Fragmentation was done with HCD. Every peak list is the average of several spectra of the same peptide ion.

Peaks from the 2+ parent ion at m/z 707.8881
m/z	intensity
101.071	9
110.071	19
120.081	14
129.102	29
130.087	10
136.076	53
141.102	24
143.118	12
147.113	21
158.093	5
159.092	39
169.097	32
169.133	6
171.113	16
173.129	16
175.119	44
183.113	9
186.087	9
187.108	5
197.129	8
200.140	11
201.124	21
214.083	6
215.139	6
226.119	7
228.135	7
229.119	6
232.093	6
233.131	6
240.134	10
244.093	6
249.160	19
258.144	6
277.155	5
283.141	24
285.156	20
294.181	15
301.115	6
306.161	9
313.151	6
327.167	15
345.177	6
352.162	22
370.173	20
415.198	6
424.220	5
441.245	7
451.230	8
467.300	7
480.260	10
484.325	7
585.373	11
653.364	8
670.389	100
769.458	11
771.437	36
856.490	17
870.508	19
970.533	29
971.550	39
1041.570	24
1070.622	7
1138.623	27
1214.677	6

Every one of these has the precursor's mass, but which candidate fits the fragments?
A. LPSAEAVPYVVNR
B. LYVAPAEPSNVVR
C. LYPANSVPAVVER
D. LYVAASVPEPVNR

C, namely LYPANSVPAVVER.

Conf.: 99%
Annotated peaks: [(136.076, "Y immonium"), (158.093, "y1-NH3"), (175.119, "y1"), (249.160, "a2"), (277.155, "b2"), (283.141, "internal-PAN"), (370.173, "internal-PANS"), (653.364, "y6-NH3"), (670.389, "y6"), (769.458, "y7"), (856.490, "y8"), (970.533, "y9"), (1041.570, "y10"), (1138.623, "y11")]